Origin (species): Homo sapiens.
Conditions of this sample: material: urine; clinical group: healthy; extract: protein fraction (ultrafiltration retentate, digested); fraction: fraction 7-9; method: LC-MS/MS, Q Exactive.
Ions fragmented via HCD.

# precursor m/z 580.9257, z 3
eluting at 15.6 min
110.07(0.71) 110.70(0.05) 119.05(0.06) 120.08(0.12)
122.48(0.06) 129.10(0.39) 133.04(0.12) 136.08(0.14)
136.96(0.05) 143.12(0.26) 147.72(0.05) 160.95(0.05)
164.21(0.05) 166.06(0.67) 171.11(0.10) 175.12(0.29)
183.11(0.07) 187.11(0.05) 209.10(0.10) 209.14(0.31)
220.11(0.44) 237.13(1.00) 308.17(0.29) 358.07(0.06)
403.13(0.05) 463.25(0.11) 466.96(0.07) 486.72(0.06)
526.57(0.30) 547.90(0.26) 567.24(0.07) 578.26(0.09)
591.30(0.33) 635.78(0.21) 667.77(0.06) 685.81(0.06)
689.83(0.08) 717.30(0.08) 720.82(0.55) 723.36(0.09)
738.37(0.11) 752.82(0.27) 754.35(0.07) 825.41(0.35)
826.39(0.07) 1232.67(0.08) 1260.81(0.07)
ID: VHAVDSC[Carbamidomethyl]M[Oxidation]SFQC[Carbamidomethyl]KR - 99%
Mods: carbamidomethylation on C7, oxidation on M8 and carbamidomethylation on C12
Elemental formula: C70H113N23O23S3
Bond coverage: 10 of 13
Measured neutral mass: 1739.755 Da
Matched peaks: 110.07 immonium H, 120.08 immonium F, 133.04 immonium C(cam), 143.12 AV-CO internal, 171.11 AV internal, 175.12 y1, 209.10 HA internal, 209.14 a2, 237.13 b2, 308.17 b3, 463.25 y3, 486.72 y7++, 547.90 y13+++, 591.30 y4, 667.77 y10++, 717.30 y11++, 720.82 y12-CH4SO++, 738.37 y5, 752.82 y12++, 825.41 y6